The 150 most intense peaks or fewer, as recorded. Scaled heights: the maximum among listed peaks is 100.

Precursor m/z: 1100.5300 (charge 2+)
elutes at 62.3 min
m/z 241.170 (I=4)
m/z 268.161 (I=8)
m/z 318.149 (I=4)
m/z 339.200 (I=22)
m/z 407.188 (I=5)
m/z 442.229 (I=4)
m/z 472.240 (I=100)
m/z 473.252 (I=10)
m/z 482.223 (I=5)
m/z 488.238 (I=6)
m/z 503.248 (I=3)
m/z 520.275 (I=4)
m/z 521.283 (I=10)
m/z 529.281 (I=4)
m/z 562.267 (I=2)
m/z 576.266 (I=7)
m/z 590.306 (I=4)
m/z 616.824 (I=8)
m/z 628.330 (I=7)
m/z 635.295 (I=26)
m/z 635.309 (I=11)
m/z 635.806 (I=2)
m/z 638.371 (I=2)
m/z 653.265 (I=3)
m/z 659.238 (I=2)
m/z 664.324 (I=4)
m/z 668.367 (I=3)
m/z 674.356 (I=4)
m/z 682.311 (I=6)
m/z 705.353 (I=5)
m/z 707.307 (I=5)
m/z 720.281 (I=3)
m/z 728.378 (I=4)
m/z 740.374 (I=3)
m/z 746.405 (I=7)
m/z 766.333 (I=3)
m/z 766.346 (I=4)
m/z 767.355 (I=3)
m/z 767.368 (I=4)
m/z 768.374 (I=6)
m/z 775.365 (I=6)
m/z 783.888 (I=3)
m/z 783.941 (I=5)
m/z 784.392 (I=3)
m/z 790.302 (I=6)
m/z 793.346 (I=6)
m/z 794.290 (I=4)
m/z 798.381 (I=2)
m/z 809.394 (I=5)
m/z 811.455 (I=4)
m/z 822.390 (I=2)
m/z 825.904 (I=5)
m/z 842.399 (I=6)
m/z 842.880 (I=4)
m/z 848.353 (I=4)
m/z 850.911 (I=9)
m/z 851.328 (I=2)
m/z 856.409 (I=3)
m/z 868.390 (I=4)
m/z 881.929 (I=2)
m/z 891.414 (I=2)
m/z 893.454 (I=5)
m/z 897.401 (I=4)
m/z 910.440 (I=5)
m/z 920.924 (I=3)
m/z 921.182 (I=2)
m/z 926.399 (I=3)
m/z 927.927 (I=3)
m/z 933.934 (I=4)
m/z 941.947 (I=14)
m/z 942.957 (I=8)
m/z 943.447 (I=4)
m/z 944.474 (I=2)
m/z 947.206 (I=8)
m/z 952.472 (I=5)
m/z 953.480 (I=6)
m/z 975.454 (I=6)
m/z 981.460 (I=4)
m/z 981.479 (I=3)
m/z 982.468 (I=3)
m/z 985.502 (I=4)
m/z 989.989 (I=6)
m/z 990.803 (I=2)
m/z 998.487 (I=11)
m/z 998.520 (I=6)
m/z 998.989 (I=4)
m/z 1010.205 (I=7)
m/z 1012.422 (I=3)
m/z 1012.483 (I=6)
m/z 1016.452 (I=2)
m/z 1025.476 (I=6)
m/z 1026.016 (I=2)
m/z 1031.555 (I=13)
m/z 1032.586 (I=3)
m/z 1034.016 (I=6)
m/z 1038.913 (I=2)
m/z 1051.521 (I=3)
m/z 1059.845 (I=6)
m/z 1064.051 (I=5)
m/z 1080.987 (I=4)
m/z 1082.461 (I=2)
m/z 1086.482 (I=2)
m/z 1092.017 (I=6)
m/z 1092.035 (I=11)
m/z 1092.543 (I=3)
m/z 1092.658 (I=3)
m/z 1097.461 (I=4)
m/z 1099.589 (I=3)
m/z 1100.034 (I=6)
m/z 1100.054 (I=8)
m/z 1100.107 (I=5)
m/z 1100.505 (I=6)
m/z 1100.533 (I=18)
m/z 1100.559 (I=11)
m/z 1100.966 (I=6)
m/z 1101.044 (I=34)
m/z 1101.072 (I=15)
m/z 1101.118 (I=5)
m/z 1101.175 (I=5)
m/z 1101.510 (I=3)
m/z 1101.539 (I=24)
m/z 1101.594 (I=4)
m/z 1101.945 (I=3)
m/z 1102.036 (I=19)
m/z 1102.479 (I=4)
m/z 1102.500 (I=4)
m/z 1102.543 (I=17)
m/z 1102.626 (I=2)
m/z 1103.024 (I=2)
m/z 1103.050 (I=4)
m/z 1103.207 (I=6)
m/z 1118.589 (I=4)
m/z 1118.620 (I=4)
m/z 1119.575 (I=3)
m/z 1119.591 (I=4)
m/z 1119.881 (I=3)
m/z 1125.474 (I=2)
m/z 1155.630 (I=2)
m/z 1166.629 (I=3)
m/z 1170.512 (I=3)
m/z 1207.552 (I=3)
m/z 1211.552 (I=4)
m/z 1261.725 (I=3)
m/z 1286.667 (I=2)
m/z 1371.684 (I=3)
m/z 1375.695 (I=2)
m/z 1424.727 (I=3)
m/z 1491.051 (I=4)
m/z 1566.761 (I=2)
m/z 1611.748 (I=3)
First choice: KDLYANNVLSGGTTMYPGIAD
Probability: 99%
Mods: none
Chemical formula: C96H150N24O33S
Bond coverage: 12 of 20
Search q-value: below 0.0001
Measured neutral mass: 2199.045 Da
Annotated peaks: 472.240 is y5+; 635.309 is y6+; 766.346 is y7+; 1025.476 is y10+; 520.275 is b4+; 705.353 is b6+; 1031.555 is b9+; 1118.589 is b10+; 616.824 is b12++; 941.947 is b18++; 998.487 is b19++; 1034.016 is b20++; 339.200 is b3-H2O+; 503.248 is b4-NH3+; 856.409 is b16-NH3++; 989.989 is b19-NH3++; 1092.017 is p-NH3++; 1100.533 is p++; 767.355 is y7+ isotope; 998.989 is b19++ isotope; 1101.044 is p++ isotope; 1119.591 is b10+ isotope

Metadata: The sample derives from Homo sapiens. The sample: material: esophagogastric junction tissue. The digest was prepared with trypsin. The experiment used autoflex as its mass spectrometer.